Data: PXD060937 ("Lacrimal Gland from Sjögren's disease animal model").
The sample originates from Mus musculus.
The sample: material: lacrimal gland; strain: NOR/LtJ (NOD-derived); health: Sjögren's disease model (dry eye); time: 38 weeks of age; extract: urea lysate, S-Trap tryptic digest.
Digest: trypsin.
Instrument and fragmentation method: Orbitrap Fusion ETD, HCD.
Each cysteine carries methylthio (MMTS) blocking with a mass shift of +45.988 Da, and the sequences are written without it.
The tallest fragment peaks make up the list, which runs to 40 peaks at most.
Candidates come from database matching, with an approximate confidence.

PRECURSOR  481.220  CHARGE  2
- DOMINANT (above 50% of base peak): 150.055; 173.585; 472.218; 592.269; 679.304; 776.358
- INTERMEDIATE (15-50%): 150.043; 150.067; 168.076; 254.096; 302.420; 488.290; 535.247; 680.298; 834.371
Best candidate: QGPSGSSGER
Est. probability: 0.90
Modified residues: none
Intensity explained: 55%
Source protein: Collagen alpha-1(I) chain (Col1a1, P11087)
Species: Mus musculus
Observed mass: 960.425 Da
Interpreted peaks: y(5) = 535.247; y(6) +G = 592.269; y(7) +S = 679.304; y(8) +P = 776.358; b(2)-H2O = 168.076; prec-H2O^2+ = 472.218